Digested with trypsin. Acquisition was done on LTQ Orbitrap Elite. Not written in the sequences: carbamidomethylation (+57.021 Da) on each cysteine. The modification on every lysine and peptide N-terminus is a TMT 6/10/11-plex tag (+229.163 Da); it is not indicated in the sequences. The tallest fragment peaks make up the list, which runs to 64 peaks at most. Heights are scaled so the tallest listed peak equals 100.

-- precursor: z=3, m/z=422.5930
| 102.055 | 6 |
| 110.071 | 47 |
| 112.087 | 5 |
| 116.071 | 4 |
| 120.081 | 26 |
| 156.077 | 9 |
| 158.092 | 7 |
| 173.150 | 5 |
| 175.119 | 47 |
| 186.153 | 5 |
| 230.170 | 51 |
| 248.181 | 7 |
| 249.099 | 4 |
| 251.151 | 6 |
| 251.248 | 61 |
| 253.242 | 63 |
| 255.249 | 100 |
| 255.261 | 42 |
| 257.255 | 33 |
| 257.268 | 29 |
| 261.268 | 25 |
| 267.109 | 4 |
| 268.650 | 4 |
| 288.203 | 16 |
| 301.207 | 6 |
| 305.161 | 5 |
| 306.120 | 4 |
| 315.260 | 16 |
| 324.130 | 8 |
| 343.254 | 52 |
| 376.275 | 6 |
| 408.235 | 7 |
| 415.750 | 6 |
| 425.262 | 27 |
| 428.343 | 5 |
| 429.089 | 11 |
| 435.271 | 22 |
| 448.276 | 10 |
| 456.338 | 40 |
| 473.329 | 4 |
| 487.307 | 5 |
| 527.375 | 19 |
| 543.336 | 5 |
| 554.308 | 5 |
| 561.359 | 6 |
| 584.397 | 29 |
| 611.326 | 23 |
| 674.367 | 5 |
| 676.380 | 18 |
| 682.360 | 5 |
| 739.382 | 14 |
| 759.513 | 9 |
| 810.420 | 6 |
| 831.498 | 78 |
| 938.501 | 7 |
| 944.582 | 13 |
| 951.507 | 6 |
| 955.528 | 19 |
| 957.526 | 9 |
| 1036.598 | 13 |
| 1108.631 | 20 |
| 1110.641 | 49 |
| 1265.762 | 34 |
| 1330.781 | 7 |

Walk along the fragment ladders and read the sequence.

The precursor appears at m/z 422.5930 with charge 3+; its neutral mass is 1264.757 Da.

y ladder from the C-terminus, baseline water + proton = 19.018:
y1 175.119: +156.101 = R
y2 288.203: +113.084 = L/I
y3 425.262: +137.059 = H
y4 554.308: +129.046 = E
y5 611.326: +57.018 = G
y6 682.360: +71.034 = A
y7 739.382: +57.022 = G
y8 810.420: +71.038 = A
Final y -> MH+: 455.34 = maybe L/I + L/I, after taking off the terminal +229.16

b series, N-terminal residue first, counted from a proton (1.007):
b1 343.254: +342.247 = L/I with the terminal +229.16
b2 456.338: +113.084 = L/I
b3 527.375: +71.037 = A
b4 584.397: +57.022 = G

The peptide assignment is LLAGAGEHLR, for which the calculated mass is 1264.745 Da. The masses do not tell L from I, so that choice is not read from the ladders.

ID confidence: 0.90
Peak identities:
y1: 175.12
y2: 288.20
y3: 425.26
y4: 554.31
y5: 611.33
y6: 682.36
y7: 739.38
y8: 810.42
b1: 343.25
b2: 456.34
b3: 527.38
b4: 584.40
y1-NH3: 158.09
y3-NH3: 408.24
y4-H2O++: 268.65
a1: 315.26
a2: 428.34
internal GEH-H2O: 306.12
internal GEH: 324.13
imm. E: 102.06
imm. H: 110.07
imm. R-NH3: 112.09
whole tag: 230.17